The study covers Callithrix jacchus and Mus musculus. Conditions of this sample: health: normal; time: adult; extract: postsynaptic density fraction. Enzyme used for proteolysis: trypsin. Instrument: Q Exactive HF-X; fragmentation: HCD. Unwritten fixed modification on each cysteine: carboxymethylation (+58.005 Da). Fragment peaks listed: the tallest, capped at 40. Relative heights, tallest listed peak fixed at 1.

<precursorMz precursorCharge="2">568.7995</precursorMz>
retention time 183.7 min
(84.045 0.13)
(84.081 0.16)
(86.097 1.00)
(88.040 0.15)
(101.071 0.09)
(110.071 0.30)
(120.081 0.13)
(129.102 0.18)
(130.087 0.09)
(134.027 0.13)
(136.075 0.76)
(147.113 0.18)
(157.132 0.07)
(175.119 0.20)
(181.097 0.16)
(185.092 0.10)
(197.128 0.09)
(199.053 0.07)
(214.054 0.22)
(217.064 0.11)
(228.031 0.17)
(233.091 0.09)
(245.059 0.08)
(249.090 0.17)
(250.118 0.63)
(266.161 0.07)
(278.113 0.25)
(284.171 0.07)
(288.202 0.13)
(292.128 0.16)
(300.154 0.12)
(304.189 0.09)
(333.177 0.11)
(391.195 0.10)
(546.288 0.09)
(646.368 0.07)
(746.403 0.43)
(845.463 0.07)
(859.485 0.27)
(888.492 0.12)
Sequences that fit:
* NYITVEELR (confidence 0.98)
Chemical formula: C50H81N13O17
Explained intensity: 53%
Cleavages seen: 5 of 8
Organism: Callithrix jacchus
Residues whose order the peaks leave open: N1-Y2, T4-V5
Peaks accounted for:
86.10  immonium L/I
136.08  immonium Y
250.12  a2
746.40  y6
859.49  y7
278.11  b2
175.12  y1
288.20  y2
84.05  immonium E-H2O
391.20  b3
546.29  y4